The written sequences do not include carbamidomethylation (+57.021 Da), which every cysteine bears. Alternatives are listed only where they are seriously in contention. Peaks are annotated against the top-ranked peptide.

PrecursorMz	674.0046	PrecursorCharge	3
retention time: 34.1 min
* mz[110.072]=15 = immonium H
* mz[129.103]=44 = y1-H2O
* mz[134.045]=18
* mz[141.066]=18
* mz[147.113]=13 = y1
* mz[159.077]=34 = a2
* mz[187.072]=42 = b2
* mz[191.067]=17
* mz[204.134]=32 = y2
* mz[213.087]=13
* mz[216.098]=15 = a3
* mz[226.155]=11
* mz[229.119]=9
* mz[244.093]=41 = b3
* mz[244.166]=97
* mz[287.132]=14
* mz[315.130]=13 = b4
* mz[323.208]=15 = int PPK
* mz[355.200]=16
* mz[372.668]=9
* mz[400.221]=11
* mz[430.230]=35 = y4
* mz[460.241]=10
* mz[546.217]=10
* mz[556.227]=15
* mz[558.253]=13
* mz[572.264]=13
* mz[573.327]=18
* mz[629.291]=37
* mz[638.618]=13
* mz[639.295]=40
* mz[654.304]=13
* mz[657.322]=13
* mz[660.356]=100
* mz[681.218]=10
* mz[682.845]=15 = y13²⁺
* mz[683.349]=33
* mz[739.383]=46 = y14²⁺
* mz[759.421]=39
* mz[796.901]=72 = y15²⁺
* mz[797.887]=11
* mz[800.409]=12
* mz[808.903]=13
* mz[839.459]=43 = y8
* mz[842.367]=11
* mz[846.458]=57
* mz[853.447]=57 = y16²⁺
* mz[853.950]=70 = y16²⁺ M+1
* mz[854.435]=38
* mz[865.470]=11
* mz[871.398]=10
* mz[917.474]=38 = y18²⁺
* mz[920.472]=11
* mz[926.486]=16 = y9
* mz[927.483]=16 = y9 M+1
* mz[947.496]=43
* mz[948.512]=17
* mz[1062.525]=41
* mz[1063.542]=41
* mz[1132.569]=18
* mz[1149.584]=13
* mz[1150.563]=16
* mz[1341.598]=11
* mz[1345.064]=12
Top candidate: GEGALDLSDVHSPPKSPEGK
Posterior probability: 0.99
Also possible: none in contention
Modified residues: none
Chemical formula: C86H138N24O32
Calculated monoisotopic mass: 2018.9909 Da
Mass error: +0.5 ppm
Explained intensity: 40%
From protein: Centrosomal protein 43 (CEP43, O95684)
Protein's organism: Homo sapiens
Precursor neutral mass: 2018.992 Da
Residues whose order the peaks leave open: G1-E2, S8-H11, P13-S16, P17-E18

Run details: Derived from Homo sapiens. The technique used to fragment the peptides was HCD.